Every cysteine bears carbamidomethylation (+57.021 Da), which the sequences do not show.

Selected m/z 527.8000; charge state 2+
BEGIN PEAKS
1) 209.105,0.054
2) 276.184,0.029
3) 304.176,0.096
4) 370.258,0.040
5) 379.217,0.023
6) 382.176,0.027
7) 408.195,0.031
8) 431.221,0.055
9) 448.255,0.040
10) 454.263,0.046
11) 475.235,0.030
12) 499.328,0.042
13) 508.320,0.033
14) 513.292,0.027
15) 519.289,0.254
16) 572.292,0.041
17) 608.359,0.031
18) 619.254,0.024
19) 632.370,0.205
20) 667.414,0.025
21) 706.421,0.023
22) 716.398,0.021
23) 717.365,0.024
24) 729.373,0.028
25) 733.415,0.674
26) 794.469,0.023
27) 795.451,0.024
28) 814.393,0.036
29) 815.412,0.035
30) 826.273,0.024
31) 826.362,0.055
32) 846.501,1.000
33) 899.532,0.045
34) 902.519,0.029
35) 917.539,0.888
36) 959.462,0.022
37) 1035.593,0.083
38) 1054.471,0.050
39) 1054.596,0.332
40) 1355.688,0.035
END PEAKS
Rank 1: HAITIAVSSR, probability 0.99
Chemical formula: C45H79N15O14 | Backbone bonds with an ion: 7 of 9 | Source protein: Cytosolic 5'-nucleotidase 1B (Nt5c1b, Q91YE9) | Position in protein: 267-276 | Taxon: Mus musculus | Neutral mass: 1053.585 Da
Peak assignments:
y4+	448.255
y5+	519.289
y6+	632.370
y7+	733.415
y8+	846.501
y9+	917.539
b2+	209.105
b6++	304.176
b7+	706.421
y4-NH3+	431.221
y7-NH3+	716.398
y9-H2O+	899.532
prec+	1054.596

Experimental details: Species sampled: Mus musculus. Sample conditions: material: sperm from caudal epididymis; time: 8 weeks old; multiplexed genotypes: Tmem232 knockout and wild type. The digest was prepared with trypsin. Analysis was carried out on timsTOF Pro. Fragment peaks have been charge-reduced to 1+ wherever their charge could be determined.